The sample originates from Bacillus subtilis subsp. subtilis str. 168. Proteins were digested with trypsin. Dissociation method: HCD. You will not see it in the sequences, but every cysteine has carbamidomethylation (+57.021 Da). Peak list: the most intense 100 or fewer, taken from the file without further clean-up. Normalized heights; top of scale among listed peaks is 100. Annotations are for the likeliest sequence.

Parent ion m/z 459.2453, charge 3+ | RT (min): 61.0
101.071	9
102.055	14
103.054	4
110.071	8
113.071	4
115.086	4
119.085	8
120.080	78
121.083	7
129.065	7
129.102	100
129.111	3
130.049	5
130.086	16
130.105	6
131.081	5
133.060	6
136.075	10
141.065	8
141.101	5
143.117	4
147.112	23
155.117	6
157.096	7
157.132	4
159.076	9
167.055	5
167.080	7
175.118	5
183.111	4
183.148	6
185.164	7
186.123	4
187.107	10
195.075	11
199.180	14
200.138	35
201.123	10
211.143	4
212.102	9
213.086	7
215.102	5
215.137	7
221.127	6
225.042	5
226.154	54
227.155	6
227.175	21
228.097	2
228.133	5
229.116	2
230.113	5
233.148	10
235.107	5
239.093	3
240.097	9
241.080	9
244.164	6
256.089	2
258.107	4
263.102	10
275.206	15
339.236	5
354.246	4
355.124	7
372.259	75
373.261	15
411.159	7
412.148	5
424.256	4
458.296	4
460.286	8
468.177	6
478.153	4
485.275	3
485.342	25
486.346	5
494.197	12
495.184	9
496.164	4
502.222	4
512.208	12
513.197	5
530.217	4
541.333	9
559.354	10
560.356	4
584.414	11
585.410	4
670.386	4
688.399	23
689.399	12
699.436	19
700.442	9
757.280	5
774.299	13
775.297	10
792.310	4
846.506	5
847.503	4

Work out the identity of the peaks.
- 147.112: y1
- 275.206: y2
- 372.259: y3
- 485.342: y4
- 584.414: y5
- 699.436: y6
- 846.506: y7
- 258.107: b2
- 530.217: b5
- 792.310: b7
- 129.102: y1-18
- 130.086: y1-17
- 354.246: y3-18
- 240.097: b2-18
- 241.080: b2-17
- 355.124: b3-17
- 411.159: b4-18
- 412.148: b4-17
- 512.208: b5-18
- 513.197: b5-17
- 774.299: b7-18
- 101.071: a1
- 230.113: a2
- 502.222: a5
- 339.236: int. LPK
- 102.055: immonium E
- 120.080: immonium F
- 121.083: immonium F+i
- 373.261: y3+i
- 486.346: y4+i
- 700.442: y6+i
- 775.297: b7-18+i
- 847.503: y7+i

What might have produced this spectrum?
QENGTFDVLPKK (99%)